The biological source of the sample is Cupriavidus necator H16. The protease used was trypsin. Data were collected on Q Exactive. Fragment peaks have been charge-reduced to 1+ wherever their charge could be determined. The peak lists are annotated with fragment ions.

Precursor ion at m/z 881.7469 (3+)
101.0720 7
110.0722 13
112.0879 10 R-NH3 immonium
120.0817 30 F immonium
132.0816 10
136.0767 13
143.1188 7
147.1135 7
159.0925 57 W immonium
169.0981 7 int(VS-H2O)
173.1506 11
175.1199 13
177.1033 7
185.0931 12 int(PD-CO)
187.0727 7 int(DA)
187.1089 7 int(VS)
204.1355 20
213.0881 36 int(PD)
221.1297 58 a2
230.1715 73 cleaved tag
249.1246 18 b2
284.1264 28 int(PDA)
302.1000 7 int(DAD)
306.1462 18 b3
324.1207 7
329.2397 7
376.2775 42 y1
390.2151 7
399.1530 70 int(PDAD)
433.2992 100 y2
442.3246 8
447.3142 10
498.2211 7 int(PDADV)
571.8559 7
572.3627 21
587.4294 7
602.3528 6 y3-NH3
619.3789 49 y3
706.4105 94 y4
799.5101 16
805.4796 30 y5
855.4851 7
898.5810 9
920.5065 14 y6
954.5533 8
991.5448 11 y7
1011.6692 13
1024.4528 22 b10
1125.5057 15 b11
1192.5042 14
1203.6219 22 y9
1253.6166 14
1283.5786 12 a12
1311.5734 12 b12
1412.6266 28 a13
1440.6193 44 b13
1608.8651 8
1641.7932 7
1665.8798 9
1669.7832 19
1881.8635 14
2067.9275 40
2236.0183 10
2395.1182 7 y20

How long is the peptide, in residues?
A total of 22 residues.

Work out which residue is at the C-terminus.
Lysine, i.e. K.

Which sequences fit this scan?
TFGFGGGREDTWEPDADVSWGK(+229.16) - 0.99

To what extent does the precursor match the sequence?
Calc. m/z 881.7486, error -2.0 ppm.

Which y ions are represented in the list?
y1, y2, y3, y4, y5, y6, y7, y9 and y20.

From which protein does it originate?
Catalase-peroxidase (katG, Q0K815), residues 164 to 185.

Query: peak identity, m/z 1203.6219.
m/z 1203.6219 is y9: the last 9 residues (PDADVSWGK), charge 1+.